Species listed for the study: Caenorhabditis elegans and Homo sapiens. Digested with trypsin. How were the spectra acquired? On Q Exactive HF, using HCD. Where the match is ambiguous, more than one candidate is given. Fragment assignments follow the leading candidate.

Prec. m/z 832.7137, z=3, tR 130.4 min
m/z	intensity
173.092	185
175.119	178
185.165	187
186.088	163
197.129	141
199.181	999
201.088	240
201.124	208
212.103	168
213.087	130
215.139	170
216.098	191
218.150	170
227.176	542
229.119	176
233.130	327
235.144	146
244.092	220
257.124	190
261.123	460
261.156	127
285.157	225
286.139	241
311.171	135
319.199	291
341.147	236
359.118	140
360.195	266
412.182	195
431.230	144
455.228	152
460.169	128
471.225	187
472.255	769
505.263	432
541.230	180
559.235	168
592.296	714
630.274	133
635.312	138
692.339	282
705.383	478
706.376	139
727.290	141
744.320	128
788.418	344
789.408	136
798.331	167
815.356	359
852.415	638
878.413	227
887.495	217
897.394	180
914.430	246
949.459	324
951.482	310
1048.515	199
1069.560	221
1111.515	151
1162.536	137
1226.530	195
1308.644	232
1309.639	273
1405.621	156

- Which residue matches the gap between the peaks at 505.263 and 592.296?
  The peaks are 87.033 apart, matching serine (S) with residue mass 87.032.

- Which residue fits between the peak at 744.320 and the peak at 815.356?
  The gap equals 71.036 and corresponds to alanine (A), which has a residue mass of 71.037.

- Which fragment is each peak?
  218.150 -> y2 | 319.199 -> y3 | 505.263 -> y5 | 592.296 -> y6 | 705.383 -> y7 | 852.415 -> y8 | 951.482 -> y9 | 1111.515 -> y10 | 1226.530 -> y11 | 201.088 -> b2 | 460.169 -> b5 | 559.235 -> b6 | 630.274 -> b7 | 744.320 -> b8 | 815.356 -> b9 | 914.430 -> b10 | 201.124 -> y2-NH3 | 788.418 -> y8-CH4SO | 1405.621 -> y14-CH4SO | 541.230 -> b6-H2O | 727.290 -> b8-NH3 | 798.331 -> b9-NH3 | 897.394 -> b10-NH3 | 173.092 -> a2 | 244.092 -> int DGA | 257.124 -> int ANA | 285.157 -> int VAN | 286.139 -> int DVA | 359.118 -> int DGAD | 360.195 -> int VM[Oxidation]L

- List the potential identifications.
  AEGSDVANAVLDGADC[Carbamidomethyl]VM[Oxidation]LSGETAK
Conf.: 99%
Apparently also in the isolation window: IIEPYVAWGYPNNK (2+, m/z 832.43): 227.176 -> b2 | 261.156 -> y2 | 472.255 -> y4 | 635.312 -> y5 | 692.339 -> y6 | 878.413 -> y7 | 949.459 -> y8 | 1308.644 -> y11